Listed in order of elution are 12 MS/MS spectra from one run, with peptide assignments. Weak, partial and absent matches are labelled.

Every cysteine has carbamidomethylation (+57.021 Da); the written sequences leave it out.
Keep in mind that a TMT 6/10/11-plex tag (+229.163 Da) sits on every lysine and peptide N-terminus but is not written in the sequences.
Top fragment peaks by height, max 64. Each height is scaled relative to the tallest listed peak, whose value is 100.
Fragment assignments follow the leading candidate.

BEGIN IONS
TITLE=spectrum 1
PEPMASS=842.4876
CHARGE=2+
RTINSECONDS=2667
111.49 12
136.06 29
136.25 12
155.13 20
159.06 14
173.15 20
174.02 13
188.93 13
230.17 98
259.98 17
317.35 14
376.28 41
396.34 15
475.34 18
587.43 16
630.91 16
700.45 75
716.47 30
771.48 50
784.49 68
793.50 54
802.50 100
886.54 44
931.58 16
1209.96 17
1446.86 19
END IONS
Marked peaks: y1 +K 376.28, y2 +V 475.34, y4 +PQ 700.45, b1 +K 587.43, b2 +E 716.47, b4-H3PO4 886.54, precursor-H3PO4(2+) 793.50, intact tag 230.17
Sequence: KETS[Phospho]PQVK
Reliability: high, 90%
Other contenders: KET[Phospho]SPQVK, very low, 5%
Error: +1.8 ppm

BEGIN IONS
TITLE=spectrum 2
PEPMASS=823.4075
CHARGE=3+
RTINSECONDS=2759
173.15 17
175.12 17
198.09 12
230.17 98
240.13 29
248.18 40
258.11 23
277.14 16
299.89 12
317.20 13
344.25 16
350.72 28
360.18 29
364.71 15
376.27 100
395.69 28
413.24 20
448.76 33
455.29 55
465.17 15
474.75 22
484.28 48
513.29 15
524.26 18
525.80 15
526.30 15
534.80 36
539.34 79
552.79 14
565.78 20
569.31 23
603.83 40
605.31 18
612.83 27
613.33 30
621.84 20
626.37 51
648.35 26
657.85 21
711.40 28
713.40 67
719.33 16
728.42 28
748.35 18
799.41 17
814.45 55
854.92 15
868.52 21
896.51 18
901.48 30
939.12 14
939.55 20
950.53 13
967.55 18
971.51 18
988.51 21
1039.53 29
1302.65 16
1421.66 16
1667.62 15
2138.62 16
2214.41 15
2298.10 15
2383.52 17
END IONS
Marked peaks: y1 +K 376.27, y2 +Y 539.34, y3 +S 626.37, y4 +S 713.40, y5 +T 814.45, y6 +S 901.48, y7 +S 988.51, b5 728.42, b5(2+) 364.71, b6(2+) +P 413.24, b7 +A 896.51, b7(2+) 448.76, b8 +A 967.55, b8(2+) 484.28, b9(2+) +T 534.80, b2-H2O 455.29, b5-NH3 711.40, b8-NH3 950.53, b9-H2O(2+) 525.80, b10-H3PO4(2+) 569.31, b11-H3PO4(2+) 612.83, b12-H3PO4(2+) 648.35, a7 868.52, a8 939.55, int(APA) 240.13, intact tag 230.17, b9-H2O(2+) 13C 526.30, b11-H3PO4(2+) 13C 613.33
Sequence: RSPSAPAATS[Phospho]SASSSTSSYK
Reliability: low, 60%
Other contenders: RSPSAPAAT[Phospho]SSASSSTSSYK, very low, 20%; RSPSAPAATSS[Phospho]ASSSTSSYK, very low, 15%

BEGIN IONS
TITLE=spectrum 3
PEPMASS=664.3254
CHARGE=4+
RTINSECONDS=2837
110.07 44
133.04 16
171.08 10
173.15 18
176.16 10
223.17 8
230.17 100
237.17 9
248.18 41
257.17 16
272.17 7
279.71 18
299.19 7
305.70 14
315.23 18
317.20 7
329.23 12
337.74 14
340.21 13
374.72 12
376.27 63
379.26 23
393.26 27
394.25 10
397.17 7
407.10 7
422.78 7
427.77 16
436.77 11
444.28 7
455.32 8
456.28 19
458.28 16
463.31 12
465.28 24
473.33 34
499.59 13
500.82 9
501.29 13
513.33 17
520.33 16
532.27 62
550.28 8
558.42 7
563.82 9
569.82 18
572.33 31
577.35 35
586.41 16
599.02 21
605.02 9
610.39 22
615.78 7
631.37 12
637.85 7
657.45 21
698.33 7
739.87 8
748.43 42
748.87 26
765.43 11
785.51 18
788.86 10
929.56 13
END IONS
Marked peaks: y1 +K 376.27, y2 +S 463.31, y3 +G 520.33, y4 +G 577.35, y6 +ST 765.43, b1 +S 317.20, b3 +PS 501.29, b12-H3PO4(2+) 748.87, b12-H2O(2+) 788.86, imm. H 110.07, intact tag 230.17
Sequence: SPSHS[Phospho]SSNRPFTPPTSTGGSK
Reliability: low, 40%
Other contenders: SPSHSSSNRPFT[Phospho]PPTSTGGSK, very low, 20%; SPSHSS[Phospho]SNRPFTPPTSTGGSK, very low, 10%; SPSHSSS[Phospho]NRPFTPPTSTGGSK, very low, 5%

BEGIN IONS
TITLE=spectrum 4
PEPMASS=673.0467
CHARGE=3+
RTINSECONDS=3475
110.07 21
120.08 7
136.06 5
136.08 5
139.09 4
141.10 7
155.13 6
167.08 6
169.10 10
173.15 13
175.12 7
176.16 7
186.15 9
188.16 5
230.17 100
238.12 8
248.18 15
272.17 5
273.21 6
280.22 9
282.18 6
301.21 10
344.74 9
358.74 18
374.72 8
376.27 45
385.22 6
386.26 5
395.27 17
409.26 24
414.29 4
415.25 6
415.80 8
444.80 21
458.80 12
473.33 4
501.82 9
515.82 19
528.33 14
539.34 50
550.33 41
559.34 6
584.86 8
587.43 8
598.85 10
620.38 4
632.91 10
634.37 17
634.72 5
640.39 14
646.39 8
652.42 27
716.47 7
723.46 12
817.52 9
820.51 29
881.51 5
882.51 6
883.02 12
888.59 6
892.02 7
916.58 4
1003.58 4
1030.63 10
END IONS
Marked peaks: y1 +K 376.27, y2 +Y 539.34, y3 +I 652.42, y4 +A 723.46, y5 +P 820.51, b1 +K 587.43, b2 +E 716.47, b2(2+) 358.74, b3 +T 817.52, b3(2+) 409.26, b4 +V 916.58, b4(2+) 458.80, b5 +N 1030.63, b5(2+) 515.82, y7-H3PO4 1003.58, b6-H3PO4(2+) 550.33, b7-H3PO4(2+) 598.85, b8-H3PO4(2+) 634.37, a4 888.59, precursor-H3PO4(3+) 640.39, int(PA-CO) 141.10, int(PA) 169.10, int(PAI) 282.18, imm. Y 136.08, intact tag 230.17
Sequence: KETVNS[Phospho]PAIYK
Reliability: very high, 99%
Error: -4.1 ppm

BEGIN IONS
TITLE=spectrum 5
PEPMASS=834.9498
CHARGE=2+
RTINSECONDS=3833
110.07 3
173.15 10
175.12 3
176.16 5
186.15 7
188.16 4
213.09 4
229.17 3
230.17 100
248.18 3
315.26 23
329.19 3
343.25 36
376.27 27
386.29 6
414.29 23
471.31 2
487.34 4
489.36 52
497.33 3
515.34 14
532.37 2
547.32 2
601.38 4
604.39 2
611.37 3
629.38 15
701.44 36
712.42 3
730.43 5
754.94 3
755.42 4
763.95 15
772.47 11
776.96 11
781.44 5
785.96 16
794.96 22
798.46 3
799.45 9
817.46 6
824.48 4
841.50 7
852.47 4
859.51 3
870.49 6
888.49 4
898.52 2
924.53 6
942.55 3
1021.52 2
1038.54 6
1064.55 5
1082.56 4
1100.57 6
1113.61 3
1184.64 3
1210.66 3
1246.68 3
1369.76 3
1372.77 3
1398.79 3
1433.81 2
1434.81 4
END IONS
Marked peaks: y1 +K 376.27, y2 +L 489.36, y3 +D 604.39, y4 +P 701.44, y5 +A 772.47, b1 +L 343.25, b2 +A 414.29, b3 +T 515.34, b4 +N 629.38, b5 +T 730.43, y6-H3PO4 841.50, y7-H3PO4 942.55, b3-H2O 497.33, b4-H2O 611.37, b5-H2O 712.42, b6-H3PO4 799.45, b7-H3PO4 870.49, b9-H3PO4 1082.56, a1 315.26, a2 386.29, a3 487.34, a4 601.38, precursor-H3PO4(2+) 785.96, int(PD) 213.09, intact tag 230.17
Sequence: LATNTS[Phospho]APDLK
Reliability: high, 95%
Error: -3.0 ppm

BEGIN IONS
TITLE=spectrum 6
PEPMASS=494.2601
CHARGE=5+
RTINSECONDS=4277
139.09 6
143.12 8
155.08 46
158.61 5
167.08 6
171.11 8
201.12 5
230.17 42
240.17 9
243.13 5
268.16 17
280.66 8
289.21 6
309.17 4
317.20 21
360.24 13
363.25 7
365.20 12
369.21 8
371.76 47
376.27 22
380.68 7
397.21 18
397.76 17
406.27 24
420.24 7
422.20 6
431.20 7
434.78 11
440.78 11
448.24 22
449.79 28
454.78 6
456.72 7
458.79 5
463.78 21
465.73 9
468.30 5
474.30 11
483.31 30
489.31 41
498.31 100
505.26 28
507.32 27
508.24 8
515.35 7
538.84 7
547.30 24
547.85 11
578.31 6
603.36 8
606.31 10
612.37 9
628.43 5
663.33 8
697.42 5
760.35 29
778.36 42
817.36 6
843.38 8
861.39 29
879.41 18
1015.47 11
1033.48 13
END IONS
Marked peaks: y1 +K 376.27, y4(2+) +PLR 371.76, y7(2+) +PSS[Phospho] 547.30, y7(3+) 365.20, b1 +S 317.20, b2 +M 448.24, b3 +G 505.26, b4 +T 606.31, b5 +G 663.33, b6 +D 778.36, b7 +T 879.41, b9 +PG 1033.48, y2-NH3 515.35, y3-NH3 628.43, y4-NH3(2+) 363.25, y5-H3PO4(2+) 406.27, y6-H3PO4(2+) 449.79, y7-H3PO4(2+) 498.31, y8-H3PO4(2+) 547.85, y9-H3PO4(2+) 612.37, y11-H3PO4(2+) 697.42, b6-H2O 760.35, b7-H2O 861.39, b9-H2O 1015.47, a1 289.21, a2 420.24, a4 578.31, int(GL-CO) 143.12, int(PG) 155.08, int(GL) 171.11, int(LE) 243.13, int(PGL) 268.16, int(TPGL) 369.21, int(PGLE) 397.21, intact tag 230.17
Sequence: SMGTGDTPGLEVPSS[Phospho]PLRK
Reliability: very high, 98%
Error: +1.9 ppm

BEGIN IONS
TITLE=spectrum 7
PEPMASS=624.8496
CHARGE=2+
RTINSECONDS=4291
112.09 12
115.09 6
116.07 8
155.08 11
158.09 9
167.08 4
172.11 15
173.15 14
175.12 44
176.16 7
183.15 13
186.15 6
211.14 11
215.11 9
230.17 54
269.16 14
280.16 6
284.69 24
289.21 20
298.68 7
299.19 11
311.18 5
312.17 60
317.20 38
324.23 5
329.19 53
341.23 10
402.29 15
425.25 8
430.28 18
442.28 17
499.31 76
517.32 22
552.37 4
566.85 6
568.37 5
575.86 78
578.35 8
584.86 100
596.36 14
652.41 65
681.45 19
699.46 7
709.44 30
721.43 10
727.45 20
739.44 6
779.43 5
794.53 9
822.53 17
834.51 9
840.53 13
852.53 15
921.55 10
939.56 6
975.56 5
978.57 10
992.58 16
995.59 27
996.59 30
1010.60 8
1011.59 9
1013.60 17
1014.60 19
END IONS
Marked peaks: y1 +R 175.12, y3 +PG 329.19, y4 +L 442.28, y6 +PI 652.41, b1 +S 317.20, b2 +L 430.28, y1-NH3 158.09, y2-NH3 215.11, y3-H2O 311.18, y3-NH3 312.17, y4-NH3 425.25, y7-H3PO4 721.43, y8-H3PO4 834.51, b3-H3PO4 499.31, b4-H3PO4 596.36, b5-H3PO4 709.44, b6-H3PO4 822.53, a1 289.21, a2 402.29, precursor-H3PO4(2+) 575.86, int(PG) 155.08, int(PI-CO) 183.15, int(PI) 211.14, int(PIL) 324.23, imm. R-NH3 112.09, intact tag 230.17
Sequence: SLS[Phospho]PILPGR
Reliability: very high, 99%
Error: +0.4 ppm

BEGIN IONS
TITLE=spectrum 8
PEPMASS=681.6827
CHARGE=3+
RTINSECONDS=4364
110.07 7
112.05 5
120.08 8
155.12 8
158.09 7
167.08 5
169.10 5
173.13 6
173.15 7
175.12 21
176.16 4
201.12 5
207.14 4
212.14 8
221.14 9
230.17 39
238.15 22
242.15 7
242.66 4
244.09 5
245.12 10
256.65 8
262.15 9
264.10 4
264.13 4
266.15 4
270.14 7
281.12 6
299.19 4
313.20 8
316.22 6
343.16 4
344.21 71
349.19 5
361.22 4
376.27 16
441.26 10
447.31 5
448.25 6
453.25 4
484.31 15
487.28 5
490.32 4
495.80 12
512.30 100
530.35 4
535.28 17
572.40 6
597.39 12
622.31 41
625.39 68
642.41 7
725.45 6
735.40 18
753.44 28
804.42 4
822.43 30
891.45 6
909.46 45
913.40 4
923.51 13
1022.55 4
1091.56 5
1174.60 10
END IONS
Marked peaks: y1 +R 175.12, y2 +S 262.15, y3 +V 361.22, y4 +S 448.25, y5 +S 535.28, y6 +S 622.31, y7 +L 735.40, y8 +S 822.43, y9 +S 909.46, y10 +L 1022.55, b1 +N 344.21, b2 +P 441.26, b3 +A 512.30, b4 +L 625.39, b5 +Q 753.44, y1-NH3 158.09, y2-NH3 245.12, y8-H2O 804.42, y9-H2O 891.45, y11-H3PO4 1091.56, b7-H3PO4 923.51, a1 316.22, a3 484.31, a4 597.39, a5 725.45, int(PA) 169.10, int(LS-CO) 173.13, int(LS) 201.12, int(LQ) 242.15, intact tag 230.17
Sequence: NPALQTS[Phospho]LSSLSSSVSR
Reliability: moderate, 70%
Other contenders: NPALQT[Phospho]SLSSLSSSVSR, very low, 25%

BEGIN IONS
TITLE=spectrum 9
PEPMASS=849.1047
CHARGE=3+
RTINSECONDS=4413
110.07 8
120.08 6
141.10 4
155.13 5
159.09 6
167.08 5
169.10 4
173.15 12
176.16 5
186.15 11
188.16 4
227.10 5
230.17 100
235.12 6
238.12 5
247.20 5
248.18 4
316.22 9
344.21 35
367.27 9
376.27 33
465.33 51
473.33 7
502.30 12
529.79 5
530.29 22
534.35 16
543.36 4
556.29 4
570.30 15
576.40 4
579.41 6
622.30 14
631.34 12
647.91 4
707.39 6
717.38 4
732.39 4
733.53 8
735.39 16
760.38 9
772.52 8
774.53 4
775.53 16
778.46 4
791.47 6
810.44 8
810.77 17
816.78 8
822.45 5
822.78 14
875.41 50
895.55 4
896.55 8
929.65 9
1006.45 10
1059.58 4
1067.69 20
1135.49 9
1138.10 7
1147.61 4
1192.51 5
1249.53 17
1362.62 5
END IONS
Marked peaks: y1 +K 376.27, y2 +K 733.53, y2(2+) 367.27, y4 +PV 929.65, y4(2+) 465.33, b1 +N 344.21, b2 +W 530.29, b3 +T 631.34, b4 +E 760.38, b5 +D 875.41, b6 +M 1006.45, b7 +E 1135.49, b8 +G 1192.51, b9 +G 1249.53, b10 +I 1362.62, y6-H3PO4(2+) 543.36, a1 316.22, a2 502.30, a4 732.39, imm. W 159.09, intact tag 230.17
Sequence: NWTEDMEGGISS[Phospho]PVKK
Reliability: high, 90%
Other contenders: NWTEDMEGGIS[Phospho]SPVKK, very low, 10%
Error: +0.7 ppm

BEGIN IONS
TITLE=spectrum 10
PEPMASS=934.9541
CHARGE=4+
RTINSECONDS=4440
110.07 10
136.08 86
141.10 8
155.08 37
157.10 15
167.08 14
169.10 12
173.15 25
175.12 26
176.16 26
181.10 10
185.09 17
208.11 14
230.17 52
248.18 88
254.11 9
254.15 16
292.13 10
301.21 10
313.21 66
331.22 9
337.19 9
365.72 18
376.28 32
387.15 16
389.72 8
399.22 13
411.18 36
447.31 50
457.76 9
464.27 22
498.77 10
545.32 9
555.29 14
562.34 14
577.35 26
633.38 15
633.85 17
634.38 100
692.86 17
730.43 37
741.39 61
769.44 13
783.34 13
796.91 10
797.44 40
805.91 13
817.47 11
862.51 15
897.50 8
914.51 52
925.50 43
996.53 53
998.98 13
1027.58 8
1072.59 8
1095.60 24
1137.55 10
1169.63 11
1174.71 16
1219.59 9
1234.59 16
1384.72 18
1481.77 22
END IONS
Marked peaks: y1 +K 376.28, y2 +A 447.31, y3 +D 562.34, y4 +A 633.38, y5 +P 730.43, y5(2+) 365.72, y6 +S 817.47, y7 +P 914.51, y7(2+) 457.76, y9 +GT 1072.59, y10 +P 1169.63, y11(2+) +P 633.85, b1 +A 301.21, b2 +Y 464.27, b3 +L 577.35, b4 +G 634.38, b5 +Y 797.44, b6 +Q 925.50, b7 +A 996.53, b8 +V 1095.60, y3-NH3 545.32, a5 769.44, a6 897.50, int(PA-CO) 141.10, int(PG) 155.08, int(PS-CO) 157.10, int(PS-H2O) 167.08, int(PA) 169.10, int(PS) 185.09, int(YQ) 292.13, imm. Y 136.08, intact tag 230.17
Sequence: AYLGYQAVPSGSSGSLSTSSSSS[Phospho]PPGTPSPADAK
Reliability: very low, 20%
Other contenders: AYLGYQAVPS[Phospho]GSSGSLSTSSSSSPPGTPSPADAK, very low, 15%; AYLGYQAVPSGS[Phospho]SGSLSTSSSSSPPGTPSPADAK, very low, 10%; AYLGYQAVPSGSSGS[Phospho]LSTSSSSSPPGTPSPADAK, very low, 10%

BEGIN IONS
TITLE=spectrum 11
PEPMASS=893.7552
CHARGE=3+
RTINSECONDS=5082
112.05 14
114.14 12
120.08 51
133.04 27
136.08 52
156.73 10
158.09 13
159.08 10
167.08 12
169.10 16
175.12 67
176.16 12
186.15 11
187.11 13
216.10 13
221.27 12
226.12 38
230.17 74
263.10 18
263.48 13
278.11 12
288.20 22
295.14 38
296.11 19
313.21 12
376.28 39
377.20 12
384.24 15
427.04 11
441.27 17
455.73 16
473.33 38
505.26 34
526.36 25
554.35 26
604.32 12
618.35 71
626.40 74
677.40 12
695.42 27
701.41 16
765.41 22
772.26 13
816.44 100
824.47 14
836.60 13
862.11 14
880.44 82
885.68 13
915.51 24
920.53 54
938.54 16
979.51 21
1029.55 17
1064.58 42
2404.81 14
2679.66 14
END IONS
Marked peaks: y1 +R 175.12, y2 +I 288.20, y5 +PQL 626.40, b1 +M[Oxidation] 377.20, b3 +AG 505.26, b4 +I 618.35, b5 +F 765.41, b6 +D 880.44, b7 +V 979.51, y1-NH3 158.09, y6-H3PO4 695.42, y8-H3PO4 920.53, y10-H3PO4 1064.58, b2-CH4SO 384.24, b3-CH4SO 441.27, b4-CH4SO 554.35, b5-CH4SO 701.41, b6-CH4SO 816.44, b7-CH4SO 915.51, b8-CH4SO 1029.55, int(NT) 216.10, int(PQ) 226.12, int(FD) 263.10, imm. F 120.08, imm. C(cam) 133.04, imm. Y 136.08, intact tag 230.17
Sequence: M[Oxidation]AGIFDVNTCYGSPQS[Phospho]PQLIR
Reliability: moderate, 80%
Other contenders: M[Oxidation]AGIFDVNTCYGS[Phospho]PQSPQLIR, very low, 20%

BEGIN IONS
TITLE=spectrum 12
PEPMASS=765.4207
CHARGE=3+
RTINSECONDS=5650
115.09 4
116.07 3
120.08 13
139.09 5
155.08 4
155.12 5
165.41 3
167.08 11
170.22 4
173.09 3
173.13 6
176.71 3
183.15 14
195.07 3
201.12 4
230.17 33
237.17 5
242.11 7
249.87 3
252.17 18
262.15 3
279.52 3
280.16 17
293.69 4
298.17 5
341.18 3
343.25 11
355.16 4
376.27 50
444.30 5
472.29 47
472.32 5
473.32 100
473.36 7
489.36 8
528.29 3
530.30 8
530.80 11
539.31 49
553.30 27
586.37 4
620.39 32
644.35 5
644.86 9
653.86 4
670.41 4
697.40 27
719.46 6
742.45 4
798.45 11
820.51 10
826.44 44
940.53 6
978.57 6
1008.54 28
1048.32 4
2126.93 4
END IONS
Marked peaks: y1 +K 376.27, y2 +P 473.32, y2(2+) 237.17, y3 +F 620.39, y4 +V 719.46, y5 +T 820.51, y7 +SA 978.57, b1 +L 343.25, b2 +E 472.29, b4 +PQ 697.40, b5 +E 826.44, b7-H3PO4 1008.54, a2 444.30, a5 798.45, int(AT-H2O) 155.08, int(AT) 173.09, int(LS-CO) 173.13, int(LS) 201.12, int(PLS-H2O) 280.16, int(PLS) 298.17, int(EPQ) 355.16, imm. F 120.08, intact tag 230.17
Sequence: LEPQELS[Phospho]PLSATVFPK
Reliability: very high, 99%
Error: +1.1 ppm

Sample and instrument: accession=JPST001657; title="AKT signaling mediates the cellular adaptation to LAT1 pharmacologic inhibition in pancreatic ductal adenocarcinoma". The analysed material came from Homo sapiens. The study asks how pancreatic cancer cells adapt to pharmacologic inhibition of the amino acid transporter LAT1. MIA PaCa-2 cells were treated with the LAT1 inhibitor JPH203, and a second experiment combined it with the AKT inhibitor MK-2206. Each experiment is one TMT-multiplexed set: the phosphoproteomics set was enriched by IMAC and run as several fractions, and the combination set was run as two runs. Proteolytic enzyme: trypsin. Acquired on Q Exactive.